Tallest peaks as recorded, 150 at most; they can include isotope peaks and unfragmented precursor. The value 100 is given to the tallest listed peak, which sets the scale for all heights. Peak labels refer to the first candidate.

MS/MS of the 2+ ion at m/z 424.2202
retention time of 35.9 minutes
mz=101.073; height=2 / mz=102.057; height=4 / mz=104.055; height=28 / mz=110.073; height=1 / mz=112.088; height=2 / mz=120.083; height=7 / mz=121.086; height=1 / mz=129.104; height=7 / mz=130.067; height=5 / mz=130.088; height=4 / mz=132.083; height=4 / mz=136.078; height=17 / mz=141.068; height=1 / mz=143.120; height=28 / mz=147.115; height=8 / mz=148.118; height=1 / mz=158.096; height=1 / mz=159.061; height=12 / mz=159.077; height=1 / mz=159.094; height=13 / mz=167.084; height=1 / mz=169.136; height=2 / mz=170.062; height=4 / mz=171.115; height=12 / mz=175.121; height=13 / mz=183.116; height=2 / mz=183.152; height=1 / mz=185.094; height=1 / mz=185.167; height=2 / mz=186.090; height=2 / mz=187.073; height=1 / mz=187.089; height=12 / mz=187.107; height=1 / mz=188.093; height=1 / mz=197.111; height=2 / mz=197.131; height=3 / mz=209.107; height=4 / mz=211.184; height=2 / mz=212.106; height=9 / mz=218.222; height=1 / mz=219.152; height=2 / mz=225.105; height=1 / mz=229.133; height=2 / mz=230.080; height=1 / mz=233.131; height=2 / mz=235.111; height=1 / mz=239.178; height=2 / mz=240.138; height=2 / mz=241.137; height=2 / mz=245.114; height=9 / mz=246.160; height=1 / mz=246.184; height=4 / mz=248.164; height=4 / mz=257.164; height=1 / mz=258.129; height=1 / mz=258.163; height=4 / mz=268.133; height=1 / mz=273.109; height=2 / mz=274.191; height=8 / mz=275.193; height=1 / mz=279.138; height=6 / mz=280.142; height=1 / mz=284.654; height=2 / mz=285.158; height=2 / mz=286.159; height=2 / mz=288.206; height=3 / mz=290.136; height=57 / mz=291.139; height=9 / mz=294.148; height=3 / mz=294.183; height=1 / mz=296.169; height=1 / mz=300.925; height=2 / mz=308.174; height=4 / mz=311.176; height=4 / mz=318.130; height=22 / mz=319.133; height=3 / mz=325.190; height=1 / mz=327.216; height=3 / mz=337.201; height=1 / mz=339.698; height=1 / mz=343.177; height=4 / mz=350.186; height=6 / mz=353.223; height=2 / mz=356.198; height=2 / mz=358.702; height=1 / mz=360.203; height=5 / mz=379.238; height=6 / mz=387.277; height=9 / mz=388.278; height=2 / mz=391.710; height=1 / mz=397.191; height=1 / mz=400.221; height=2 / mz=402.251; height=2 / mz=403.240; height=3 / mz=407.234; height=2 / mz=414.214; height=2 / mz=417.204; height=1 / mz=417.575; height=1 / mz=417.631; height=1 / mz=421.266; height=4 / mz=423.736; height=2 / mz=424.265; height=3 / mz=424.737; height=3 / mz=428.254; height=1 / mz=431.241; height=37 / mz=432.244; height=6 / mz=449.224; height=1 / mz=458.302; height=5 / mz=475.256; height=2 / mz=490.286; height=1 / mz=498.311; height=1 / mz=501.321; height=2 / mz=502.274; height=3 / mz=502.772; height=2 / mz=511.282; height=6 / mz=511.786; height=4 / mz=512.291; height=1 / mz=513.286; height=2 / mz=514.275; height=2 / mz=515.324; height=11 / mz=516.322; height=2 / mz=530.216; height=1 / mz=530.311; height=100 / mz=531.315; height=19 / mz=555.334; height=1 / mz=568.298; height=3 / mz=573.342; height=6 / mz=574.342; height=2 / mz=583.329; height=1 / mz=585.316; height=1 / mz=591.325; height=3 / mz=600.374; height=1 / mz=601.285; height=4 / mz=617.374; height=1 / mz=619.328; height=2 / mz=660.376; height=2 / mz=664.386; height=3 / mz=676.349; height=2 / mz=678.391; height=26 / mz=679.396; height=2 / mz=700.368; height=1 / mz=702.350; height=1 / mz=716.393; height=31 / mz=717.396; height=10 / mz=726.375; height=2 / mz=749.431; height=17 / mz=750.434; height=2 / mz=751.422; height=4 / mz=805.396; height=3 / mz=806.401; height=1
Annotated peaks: 175.121 y1 +R, 246.160 y2 +A, 360.203 y3 +N, 431.241 y4 +A, 530.311 y5 +V, 716.393 y6 +W, 358.702 y6 2+, 318.130 b2 +MW, 417.204 b3 +V, 158.096 y1-NH3, 229.133 y2-NH3, 343.177 y3-NH3, 414.214 y4-NH3, 513.286 y5-NH3, 350.186 y6-NH3 2+, 290.136 a2, 186.090 internal AN, 258.163 internal WV-CO, 285.158 internal VAN, 286.159 internal WV, 356.198 internal VANA, 104.055 imm(M), 112.088 imm(R-NH3), 159.094 imm(W), 291.139 a2 isotope, 319.133 b2 isotope, 432.244 y4 isotope, 531.315 y5 isotope, 717.396 y6 isotope
Best match: MWVANAR - near certain
Theoretical neutral mass: 846.4170 Da | Mass error: +10.4 ppm | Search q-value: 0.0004 | Measured neutral mass: 846.426 Da | Residues the ladder does not order: none
Further peaks fit a co-eluting peptide: VAYGPLTK [z=2] - 147.115 y1, 171.115 b2, 248.164 y2, 458.302 y4, 515.324 y5, 678.391 y6, 749.431 y7

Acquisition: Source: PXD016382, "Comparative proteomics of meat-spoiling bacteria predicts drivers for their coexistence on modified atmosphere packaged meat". Experimental condition: material: bacterial cells; medium: meat simulation medium; time: exponential growth phase. The protease used was trypsin. Spectra from Q Exactive HF-X, fragmentation method HCD.